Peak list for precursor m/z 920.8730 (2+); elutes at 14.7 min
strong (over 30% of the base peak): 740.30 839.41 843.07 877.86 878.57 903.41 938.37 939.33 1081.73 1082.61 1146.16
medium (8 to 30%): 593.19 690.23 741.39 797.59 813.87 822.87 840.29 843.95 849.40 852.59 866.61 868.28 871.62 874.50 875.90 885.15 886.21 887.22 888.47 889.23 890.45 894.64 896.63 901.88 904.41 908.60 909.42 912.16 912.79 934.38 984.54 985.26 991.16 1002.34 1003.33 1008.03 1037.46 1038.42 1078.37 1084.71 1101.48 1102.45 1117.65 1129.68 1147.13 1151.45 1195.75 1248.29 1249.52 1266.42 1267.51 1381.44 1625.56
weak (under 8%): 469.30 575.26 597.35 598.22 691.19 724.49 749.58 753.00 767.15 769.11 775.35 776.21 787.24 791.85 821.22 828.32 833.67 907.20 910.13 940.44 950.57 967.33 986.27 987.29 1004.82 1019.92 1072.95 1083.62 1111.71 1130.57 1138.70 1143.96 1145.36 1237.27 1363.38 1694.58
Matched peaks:
ion	m/z
y5	593.19
y6 +M(+15.99)	740.30
y7 +V	839.41
y8 +V	938.37
y9 +V	1037.46
y10 +N	1151.45
y11 +D	1266.42
y12 +D	1381.44
y14 +DE	1625.56
b6	690.23
b8 +NV	903.41
b9 +V	1002.34
b10 +V	1101.48
b15	1694.58
y7-18	821.22
y11-17	1249.52
b7-17	787.24
b9-18	984.54
p-18^2	912.16
b6 isotope	691.19
y6 isotope	741.39
y7 isotope	840.29
b8 isotope	904.41
y8 isotope	939.33
b9 isotope	1003.33
y9 isotope	1038.42
b10 isotope	1102.45
y11 isotope	1267.51
What it could be:
  SQDEDDNVVVM(+15.99)DDSEK (confidence 0.99)
Molecular formula: C71H113N19O36S
Bonds covered: 10 of 15
Neutral mass: 1839.731 Da

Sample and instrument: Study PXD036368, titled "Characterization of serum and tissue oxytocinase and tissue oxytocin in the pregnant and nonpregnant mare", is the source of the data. Source species: Equus caballus. Proteins were digested with trypsin. Acquisition instrument: Orbitrap Fusion. Fragment masses are of low resolution, good to about 0.5 m/z.